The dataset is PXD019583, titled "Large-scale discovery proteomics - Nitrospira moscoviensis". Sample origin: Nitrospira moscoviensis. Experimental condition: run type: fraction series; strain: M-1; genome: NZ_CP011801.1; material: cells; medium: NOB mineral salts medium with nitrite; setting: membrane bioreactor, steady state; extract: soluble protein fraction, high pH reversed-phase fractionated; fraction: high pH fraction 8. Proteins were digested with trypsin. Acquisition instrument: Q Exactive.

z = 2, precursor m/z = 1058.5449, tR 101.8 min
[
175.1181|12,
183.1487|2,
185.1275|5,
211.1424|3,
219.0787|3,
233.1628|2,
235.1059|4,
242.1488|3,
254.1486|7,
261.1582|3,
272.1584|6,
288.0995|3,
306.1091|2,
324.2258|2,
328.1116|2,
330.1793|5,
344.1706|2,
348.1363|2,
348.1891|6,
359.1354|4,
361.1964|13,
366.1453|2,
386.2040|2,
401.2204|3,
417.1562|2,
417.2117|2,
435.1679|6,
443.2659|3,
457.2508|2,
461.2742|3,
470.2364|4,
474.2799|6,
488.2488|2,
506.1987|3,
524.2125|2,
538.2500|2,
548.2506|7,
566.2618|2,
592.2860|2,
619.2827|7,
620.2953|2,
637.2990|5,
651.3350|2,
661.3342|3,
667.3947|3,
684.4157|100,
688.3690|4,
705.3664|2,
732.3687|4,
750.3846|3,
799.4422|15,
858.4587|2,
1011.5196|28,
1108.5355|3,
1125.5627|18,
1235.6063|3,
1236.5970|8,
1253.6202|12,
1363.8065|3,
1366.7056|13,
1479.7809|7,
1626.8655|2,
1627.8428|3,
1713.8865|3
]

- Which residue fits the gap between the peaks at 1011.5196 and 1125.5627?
  Between the peaks lies a gap of 114.0431, matching asparagine (N), for which the residue mass is 114.0429.

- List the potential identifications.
  #1 IASMSFLLQNPDDPIIWR: 99%

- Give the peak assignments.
  175.1181 is y1+; 183.1487 is internal PI-CO; 185.1275 is b2+; 211.1424 is internal PI; 219.0787 is internal SM; 233.1628 is internal FL-CO; 235.1059 is internal SF; 242.1488 is internal LQ; 254.1486 is b3-H2O+; 261.1582 is internal FL; 272.1584 is b3+; 288.0995 is internal SMS-H2O; 306.1091 is internal SMS; 324.2258 is internal PII; 328.1116 is internal PDD; 330.1793 is internal SFL-H2O; 344.1706 is y2-NH3+; 348.1363 is internal MSF-H2O; 348.1891 is internal SFL; 361.1964 is y2+; 366.1453 is internal MSF; 457.2508 is y3-NH3+; 461.2742 is internal SFLL; 474.2799 is y3+; 538.2500 is internal PDDPI; 619.2827 is b6-H2O+; 637.2990 is b6+; 651.3350 is internal PDDPII; 667.3947 is y5-NH3+; 684.4157 is y5+; 732.3687 is b7-H2O+; 750.3846 is b7+; 799.4422 is y6+; 1011.5196 is y8+; 1108.5355 is y9-NH3+; 1125.5627 is y9+; 1235.6063 is y10-H2O+; 1236.5970 is y10-NH3+; 1253.6202 is y10+; 1366.7056 is y11+; 1479.7809 is y12+; 1626.8655 is y13+; 1713.8865 is y14+

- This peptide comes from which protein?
  Iron-sulfur cluster carrier protein (nubp, A0A0K2GGU8), residues 127 to 144.

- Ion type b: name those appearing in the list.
  b2, b3, b6 and b7.

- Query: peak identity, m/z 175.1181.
  At m/z 175.1181: y1+, corresponding to the last residue (R), charge 1+.

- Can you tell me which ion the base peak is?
  The ion y5+ gives the peak at m/z 684.4157; it corresponds to the last 5 residues (PIIWR), charge 1+.